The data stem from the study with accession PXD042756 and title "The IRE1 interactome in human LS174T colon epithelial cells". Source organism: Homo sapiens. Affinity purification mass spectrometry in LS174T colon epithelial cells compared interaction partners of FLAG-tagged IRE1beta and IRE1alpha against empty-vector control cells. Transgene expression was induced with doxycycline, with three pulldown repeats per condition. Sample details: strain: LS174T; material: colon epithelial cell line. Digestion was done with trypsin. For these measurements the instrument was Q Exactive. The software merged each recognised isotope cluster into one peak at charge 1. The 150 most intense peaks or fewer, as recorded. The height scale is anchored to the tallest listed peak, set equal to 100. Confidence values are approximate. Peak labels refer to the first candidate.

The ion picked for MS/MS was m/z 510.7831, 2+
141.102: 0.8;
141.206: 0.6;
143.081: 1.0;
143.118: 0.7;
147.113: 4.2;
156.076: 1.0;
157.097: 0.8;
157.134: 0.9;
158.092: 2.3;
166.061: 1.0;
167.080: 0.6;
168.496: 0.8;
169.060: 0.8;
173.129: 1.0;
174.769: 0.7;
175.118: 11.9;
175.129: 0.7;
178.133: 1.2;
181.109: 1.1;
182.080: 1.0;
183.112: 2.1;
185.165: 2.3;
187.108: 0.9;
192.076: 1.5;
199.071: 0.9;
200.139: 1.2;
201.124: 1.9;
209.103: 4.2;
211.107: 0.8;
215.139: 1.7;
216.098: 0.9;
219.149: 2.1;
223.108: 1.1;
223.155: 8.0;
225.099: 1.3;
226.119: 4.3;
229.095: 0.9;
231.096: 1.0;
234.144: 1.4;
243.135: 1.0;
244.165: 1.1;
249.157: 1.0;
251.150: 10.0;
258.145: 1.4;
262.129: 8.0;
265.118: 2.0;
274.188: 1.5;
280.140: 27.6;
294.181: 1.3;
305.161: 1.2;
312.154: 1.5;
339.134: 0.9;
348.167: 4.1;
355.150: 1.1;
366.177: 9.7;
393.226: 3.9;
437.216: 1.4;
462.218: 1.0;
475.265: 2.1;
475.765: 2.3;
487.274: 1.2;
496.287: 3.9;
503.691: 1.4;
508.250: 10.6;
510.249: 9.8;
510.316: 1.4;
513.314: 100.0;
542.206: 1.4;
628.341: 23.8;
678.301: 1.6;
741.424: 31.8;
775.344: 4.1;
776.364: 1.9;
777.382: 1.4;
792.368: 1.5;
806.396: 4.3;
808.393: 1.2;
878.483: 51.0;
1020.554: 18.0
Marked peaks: 143.081 b2, 158.092 y1-NH3, 175.118 y1, 181.109 int AH-CO, 209.103 int AH, 223.155 int HL-CO, 226.119 int PQ, 251.150 int HL, 262.129 b3-H2O, 280.140 b3, 366.177 int HLD, 393.226 b4, 437.216 int AHLD, 475.265 y8++, 475.765 y8++ 13C, 496.287 y4-NH3, 508.250 b5, 513.314 y4, 628.341 y5, 741.424 y6, 878.483 y7, 1020.554 precursor
Match: AAHLDPQLR
Conf.: 0.99
Mods: none
Elemental formula: C44H73N15O13
Precursor mass error: +0.4 ppm
Backbone bonds with an ion: 6 of 8
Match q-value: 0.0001
Species: Homo sapiens
Measured neutral mass: 1019.552 Da
Specificity: one end was not made by the enzyme
Stretches of unproven order: P6-L8